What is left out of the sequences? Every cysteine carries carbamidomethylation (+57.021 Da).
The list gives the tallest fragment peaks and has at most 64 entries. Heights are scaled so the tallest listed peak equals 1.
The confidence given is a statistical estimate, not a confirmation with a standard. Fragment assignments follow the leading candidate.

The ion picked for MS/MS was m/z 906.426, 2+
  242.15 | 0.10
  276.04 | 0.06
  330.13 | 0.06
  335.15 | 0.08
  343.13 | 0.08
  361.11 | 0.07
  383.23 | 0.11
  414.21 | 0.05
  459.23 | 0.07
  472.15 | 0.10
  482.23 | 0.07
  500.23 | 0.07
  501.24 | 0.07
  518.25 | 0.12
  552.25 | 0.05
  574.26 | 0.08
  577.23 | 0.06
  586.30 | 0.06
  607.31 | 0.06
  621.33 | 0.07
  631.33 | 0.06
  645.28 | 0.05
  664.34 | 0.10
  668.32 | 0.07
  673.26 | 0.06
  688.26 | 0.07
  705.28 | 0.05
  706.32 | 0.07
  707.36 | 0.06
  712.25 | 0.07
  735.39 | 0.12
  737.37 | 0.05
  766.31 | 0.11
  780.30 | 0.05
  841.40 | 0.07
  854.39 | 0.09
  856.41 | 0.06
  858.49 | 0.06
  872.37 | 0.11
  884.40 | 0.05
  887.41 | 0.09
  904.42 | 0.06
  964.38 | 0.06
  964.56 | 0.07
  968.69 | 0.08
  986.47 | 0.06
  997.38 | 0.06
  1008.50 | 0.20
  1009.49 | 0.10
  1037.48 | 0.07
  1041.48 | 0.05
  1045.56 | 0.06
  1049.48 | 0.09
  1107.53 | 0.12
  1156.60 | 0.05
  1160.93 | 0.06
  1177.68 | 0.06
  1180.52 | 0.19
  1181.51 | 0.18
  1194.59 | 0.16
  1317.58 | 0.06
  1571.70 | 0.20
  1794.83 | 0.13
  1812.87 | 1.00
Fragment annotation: y9 = 1008.50, y11 = 1194.59, y7 = 735.39, y6 = 664.34, b2 = 242.15, b6-NH3 = 688.26, y5 = 607.31, b8 = 964.38, b6 = 705.28
Call: LQESCSVCLAGLDGFR (very likely, 90%)
Chemical formula: C75H122N22O26S2; Cleavages seen: 8 of 15; Order taken from the database: L1-Q2, E3-C5, L12-R16

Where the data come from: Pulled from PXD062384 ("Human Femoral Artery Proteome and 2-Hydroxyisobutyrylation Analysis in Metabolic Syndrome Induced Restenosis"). Sample source (organism): Homo sapiens. Protease: trypsin. Data were collected on timsTOF Pro. Multiply charged fragments may be listed at their singly charged m/z, since the data were charge-deconvoluted.